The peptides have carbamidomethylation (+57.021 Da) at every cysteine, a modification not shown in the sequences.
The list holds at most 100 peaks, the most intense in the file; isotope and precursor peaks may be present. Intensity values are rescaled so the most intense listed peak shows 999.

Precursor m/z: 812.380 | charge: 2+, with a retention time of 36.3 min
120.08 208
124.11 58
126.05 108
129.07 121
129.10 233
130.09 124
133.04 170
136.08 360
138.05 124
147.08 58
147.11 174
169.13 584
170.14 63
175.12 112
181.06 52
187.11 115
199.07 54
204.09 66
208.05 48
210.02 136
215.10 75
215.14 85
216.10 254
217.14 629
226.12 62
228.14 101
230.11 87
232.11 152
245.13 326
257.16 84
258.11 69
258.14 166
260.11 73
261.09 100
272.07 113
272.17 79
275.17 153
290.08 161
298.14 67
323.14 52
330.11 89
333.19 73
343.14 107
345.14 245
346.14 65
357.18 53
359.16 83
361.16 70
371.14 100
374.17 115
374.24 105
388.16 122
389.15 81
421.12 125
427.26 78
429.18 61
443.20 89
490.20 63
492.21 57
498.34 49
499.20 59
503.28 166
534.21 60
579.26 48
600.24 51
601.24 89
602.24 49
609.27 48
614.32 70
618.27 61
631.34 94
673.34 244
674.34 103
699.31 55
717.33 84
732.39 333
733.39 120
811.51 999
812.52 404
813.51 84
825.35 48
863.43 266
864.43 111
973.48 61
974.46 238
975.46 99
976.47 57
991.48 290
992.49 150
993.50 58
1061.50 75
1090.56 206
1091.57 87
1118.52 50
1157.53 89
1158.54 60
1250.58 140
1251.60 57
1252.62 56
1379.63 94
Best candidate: LMECVQMTQEVQK
Probability: 99%
Molecular formula: C66H114N18O23S3; Monoisotopic mass: 1622.7466 Da; Termini: one end was not made by the enzyme; Residues the ladder does not order: L1-M2
Interpreted peaks:
y1-H2O 129.10
y1-NH3 130.09
imm C(cam) 133.04
y1 147.11
a2 217.14
b2 245.13
y2-H2O 257.16
y2-NH3 258.14
y2 275.17
QMT-H2O internal 343.14
QEV internal 357.18
TQE internal 359.16
QMT internal 361.16
b3 374.17
y3 374.24
CVQ internal 388.16
MEC internal 421.12
y4 503.28
b4 534.21
y5-NH3 614.32
y5 631.34
y6 732.39
y6 isotope 733.39
y7 863.43
y7 isotope 864.43
y8-H2O 973.48
y8-NH3 974.46
y8-NH3 isotope 975.46
y8-NH3 2nd isotope 976.47
y8 991.48
y8 isotope 992.49
y8 2nd isotope 993.50
y9 1090.56
y10 1250.58
y11 1379.63

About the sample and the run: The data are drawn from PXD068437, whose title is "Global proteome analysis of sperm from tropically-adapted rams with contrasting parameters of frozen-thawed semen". Organism(s): Ovis aries. Sample conditions: strain: hair sheep. The protease used was trypsin. The instrument used was Q Exactive Plus.